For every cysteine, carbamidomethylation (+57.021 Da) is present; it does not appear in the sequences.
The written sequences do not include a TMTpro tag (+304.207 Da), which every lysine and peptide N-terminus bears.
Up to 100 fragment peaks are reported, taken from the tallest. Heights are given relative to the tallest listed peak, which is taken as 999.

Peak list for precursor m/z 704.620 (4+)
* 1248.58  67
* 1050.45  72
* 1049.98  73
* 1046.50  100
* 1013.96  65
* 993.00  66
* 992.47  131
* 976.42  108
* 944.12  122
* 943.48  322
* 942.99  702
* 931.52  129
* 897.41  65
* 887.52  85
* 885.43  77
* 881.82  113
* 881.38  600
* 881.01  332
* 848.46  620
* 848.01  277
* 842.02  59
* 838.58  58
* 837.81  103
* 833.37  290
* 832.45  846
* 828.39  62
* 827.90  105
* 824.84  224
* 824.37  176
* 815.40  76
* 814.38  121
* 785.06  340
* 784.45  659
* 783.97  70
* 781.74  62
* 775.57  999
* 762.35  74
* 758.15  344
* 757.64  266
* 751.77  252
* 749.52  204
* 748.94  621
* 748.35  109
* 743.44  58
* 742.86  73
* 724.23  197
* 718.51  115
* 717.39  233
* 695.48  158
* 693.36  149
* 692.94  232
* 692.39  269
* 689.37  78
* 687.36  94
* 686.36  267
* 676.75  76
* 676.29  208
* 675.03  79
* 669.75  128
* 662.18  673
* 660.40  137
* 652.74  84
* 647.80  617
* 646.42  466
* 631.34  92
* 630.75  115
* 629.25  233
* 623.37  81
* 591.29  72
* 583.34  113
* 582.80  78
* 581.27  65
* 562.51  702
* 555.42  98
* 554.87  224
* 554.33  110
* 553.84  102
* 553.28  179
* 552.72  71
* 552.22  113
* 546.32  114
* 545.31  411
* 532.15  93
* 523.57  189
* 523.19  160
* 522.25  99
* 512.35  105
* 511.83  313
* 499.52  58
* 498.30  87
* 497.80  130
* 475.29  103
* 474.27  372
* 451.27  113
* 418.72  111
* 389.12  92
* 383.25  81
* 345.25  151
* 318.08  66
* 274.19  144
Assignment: HLPIAWTPYLASDDVDATAEAVR
Certainty: confident
Close rivals: none
Modified residues: only the fixed ones
Theoretical neutral mass: 2814.4513 Da
Share of listed intensity explained: 43%
From protein: SgaA-like protein (KY5_5982c, A0A291QGR2)
Order not fixed by the main ion series: H1-I4, A5-W6, P8-Y9, V22-R23
Assignments: b11-H2O(2+) (775.57); y8 (832.45); b7(2+) (562.51); b14(2+) (942.99); b11(2+) (784.45); b10(2+) (748.94); y6 (646.42); y5 (545.31); y4 (474.27); b6(2+) (511.83); y8 isotope (833.37); b9(2+) (692.39); y7 (717.39); y3 (345.25); y2 (274.19); y13(2+) (660.40); b15(2+) (992.47); y9 (931.52); y8-H2O (814.38); y7 isotope (718.51); y5 isotope (546.32); b12(2+) (827.90); y4 isotope (475.29); y10 (1046.50); b4(2+) (383.25); b13(2+) (885.43); b16(2+) (1049.98); y12 (1248.58); y11(2+) (581.27); y17(2+) (897.41)

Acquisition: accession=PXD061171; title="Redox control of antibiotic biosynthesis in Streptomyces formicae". The sample originates from Streptomyces formicae. Experimental condition: material: whole-cell biomass; medium: SFM agar; time: 5 days growth. The proteins underwent trypsin digestion. The peptide ions were fragmented by CID; the mass spectrometer was Orbitrap Eclipse. Fragments were measured at unit resolution, so match them within 0.5 m/z.